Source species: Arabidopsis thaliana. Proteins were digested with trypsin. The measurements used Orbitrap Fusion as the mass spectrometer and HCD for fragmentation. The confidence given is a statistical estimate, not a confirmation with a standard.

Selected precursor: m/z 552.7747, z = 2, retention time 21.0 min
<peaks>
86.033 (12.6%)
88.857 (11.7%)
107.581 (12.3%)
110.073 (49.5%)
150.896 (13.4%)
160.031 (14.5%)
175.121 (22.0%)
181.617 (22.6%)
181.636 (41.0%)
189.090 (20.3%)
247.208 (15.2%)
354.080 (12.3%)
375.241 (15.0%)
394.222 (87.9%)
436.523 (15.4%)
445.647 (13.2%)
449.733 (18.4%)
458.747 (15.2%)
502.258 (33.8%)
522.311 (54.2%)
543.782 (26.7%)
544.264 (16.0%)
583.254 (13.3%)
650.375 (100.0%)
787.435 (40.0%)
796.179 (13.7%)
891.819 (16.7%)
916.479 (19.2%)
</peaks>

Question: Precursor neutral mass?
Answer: The value is 1103.535 Da, the product of (m/z − 1.00728) and 2.

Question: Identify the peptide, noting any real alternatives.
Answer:
#1 TSEHQFISR, very strong

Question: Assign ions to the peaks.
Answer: {"110.073": "imm H", "175.121": "y1", "189.090": "b2", "375.241": "y3", "394.222": "y6++", "449.733": "y7-H2O++", "458.747": "y7++", "502.258": "y8++", "522.311": "y4", "543.782": "parent-H2O++", "544.264": "parent-NH3++", "583.254": "b5", "650.375": "y5", "787.435": "y6", "916.479": "y7"}

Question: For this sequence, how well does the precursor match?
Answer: -1.0 ppm, based on a calculated m/z of 552.7753.